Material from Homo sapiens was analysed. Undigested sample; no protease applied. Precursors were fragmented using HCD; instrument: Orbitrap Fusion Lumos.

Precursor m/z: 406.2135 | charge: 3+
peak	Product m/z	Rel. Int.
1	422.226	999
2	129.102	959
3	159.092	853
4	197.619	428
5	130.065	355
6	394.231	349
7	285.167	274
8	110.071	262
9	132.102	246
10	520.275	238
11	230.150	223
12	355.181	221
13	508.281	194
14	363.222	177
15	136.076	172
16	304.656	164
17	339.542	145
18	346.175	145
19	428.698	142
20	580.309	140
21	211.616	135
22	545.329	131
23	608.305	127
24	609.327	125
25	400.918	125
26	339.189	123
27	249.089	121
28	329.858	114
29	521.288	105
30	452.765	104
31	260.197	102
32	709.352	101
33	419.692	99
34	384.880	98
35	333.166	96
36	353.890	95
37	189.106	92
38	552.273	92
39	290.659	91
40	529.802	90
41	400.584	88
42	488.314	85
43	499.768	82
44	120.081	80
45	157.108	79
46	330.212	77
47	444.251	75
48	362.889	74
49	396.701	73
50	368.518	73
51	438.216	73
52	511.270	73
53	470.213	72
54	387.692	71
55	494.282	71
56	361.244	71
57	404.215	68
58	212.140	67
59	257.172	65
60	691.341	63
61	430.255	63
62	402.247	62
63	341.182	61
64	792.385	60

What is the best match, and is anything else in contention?
RQHWTM(ox)TKI
How sure: near certain, 99%

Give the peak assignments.
| m/z | ion |
|---|---|
| 110.071 | Imm-H |
| 132.102 | y1 |
| 159.092 | Imm-W |
| 211.616 | b3(2+) |
| 212.140 | TK-H2O internal |
| 230.150 | TK internal |
| 249.089 | TM(ox) internal |
| 257.172 | a2 |
| 260.197 | y2 |
| 285.167 | b2 |
| 304.656 | b4(2+) |
| 346.175 | b5-H2O(2+) |
| 355.181 | b5(2+) |
| 361.244 | y3 |
| 384.880 | p-CH4SO(3+) |
| 394.231 | a3 |
| 404.215 | b3-H2O |
| 419.692 | b6-H2O(2+) |
| 422.226 | b3 |
| 428.698 | b6(2+) |
| 470.213 | b7-H2O(2+) |
| 508.281 | y4 |
| 545.329 | y5-CH4SO |
| 580.309 | a4 |
| 608.305 | b4 |
| 609.327 | y5 |
| 691.341 | b5-H2O |
| 709.352 | b5 |
| 792.385 | b6-CH4SO |